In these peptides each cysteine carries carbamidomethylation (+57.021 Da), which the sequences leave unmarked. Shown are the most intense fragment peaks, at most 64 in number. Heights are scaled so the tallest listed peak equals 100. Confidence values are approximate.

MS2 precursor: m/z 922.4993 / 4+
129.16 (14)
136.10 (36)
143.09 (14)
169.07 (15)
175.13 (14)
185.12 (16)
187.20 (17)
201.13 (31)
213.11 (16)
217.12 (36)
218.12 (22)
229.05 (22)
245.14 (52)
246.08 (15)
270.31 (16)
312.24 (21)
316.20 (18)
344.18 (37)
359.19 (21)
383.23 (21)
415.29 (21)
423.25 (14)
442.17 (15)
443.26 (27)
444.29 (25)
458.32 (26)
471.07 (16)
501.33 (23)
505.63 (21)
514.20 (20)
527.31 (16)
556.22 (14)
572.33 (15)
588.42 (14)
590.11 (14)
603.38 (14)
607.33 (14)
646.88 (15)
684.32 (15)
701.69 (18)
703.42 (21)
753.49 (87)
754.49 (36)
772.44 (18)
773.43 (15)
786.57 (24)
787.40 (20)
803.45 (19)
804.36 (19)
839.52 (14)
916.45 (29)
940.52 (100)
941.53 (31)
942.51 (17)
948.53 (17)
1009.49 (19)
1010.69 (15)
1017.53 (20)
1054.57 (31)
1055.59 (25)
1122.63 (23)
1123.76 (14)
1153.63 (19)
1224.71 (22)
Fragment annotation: 175.13: y1 +R | 458.32: y4 +LGL | 772.44: y7 +AQD | 940.52: y9 +PA | 1054.57: y10 +N | 1153.63: y11 +V | 1224.71: y12 +A | 443.26: b5 | 572.33: b6 +E | 839.52: b9 +PAV | 1009.49: b11 +VA | 1122.63: b12 +L | 684.32: y6-NH3 | 169.07: b2-NH3 | 415.29: a5 | 941.53: y9 13C | 1055.59: y10 13C | 1123.76: b12 13C
Putative peptide: GKLGSEPAVVALIAEGENDAVPFVVAVNPAAQDLGLR
Assignment confidence: 0.90
Close rivals: none
Molecular formula: C164H268N44O52; Intensity explained: 31%; Bonds covered: 12 of 36; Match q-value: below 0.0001; From protein: Alanine--tRNA ligase (alaS, A0QWQ4); Species: Mycolicibacterium smegmatis

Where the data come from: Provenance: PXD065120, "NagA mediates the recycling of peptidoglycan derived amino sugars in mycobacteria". The sample was prepared from Mycolicibacterium smegmatis. Sample details: material: whole cells; medium: Middlebrook 7H9; time: mid-exponential phase (OD600 0.8); genotype: wild type. Digestion enzyme: trypsin. Recorded on Orbitrap Fusion. Low-resolution MS/MS; allow 0.5 m/z on fragment masses.